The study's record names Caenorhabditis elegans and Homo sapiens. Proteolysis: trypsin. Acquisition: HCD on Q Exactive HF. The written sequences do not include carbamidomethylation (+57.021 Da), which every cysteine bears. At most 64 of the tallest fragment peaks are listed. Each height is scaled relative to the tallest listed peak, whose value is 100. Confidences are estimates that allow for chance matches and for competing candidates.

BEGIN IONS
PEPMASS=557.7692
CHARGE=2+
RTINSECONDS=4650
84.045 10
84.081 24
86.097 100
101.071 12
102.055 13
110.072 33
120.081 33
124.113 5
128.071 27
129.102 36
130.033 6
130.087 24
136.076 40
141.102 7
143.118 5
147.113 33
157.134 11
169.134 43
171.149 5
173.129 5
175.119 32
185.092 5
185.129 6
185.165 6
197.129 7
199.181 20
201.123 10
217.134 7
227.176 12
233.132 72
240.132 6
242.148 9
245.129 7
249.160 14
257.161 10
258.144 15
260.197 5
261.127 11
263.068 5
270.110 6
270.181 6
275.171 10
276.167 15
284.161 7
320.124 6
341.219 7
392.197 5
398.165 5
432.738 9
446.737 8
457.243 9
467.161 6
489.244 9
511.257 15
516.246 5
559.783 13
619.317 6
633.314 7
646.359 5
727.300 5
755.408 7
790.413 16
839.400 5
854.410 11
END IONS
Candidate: M(ox)IGFDM(ox)IQK (0.90)
Error: +3.6 ppm
Backbone bonds with an ion: 3 of 8
Measured neutral mass: 1113.524 Da
Fragment ions:
86.097: imm L/I
233.132: a2
129.102: y1-H2O
147.113: y1
120.081: imm F
130.087: y1-NH3
84.081: imm K-NH3
790.413: y7-CH4SO
258.144: y2-NH3
101.071: imm Q
854.410: y7
261.127: b2
275.171: y2
84.045: imm Q-NH3
257.161: y2-H2O
197.129: b2-CH4SO
467.161: internal-GFDM(ox)
320.124: internal-GFD
516.246: b5-CH4SO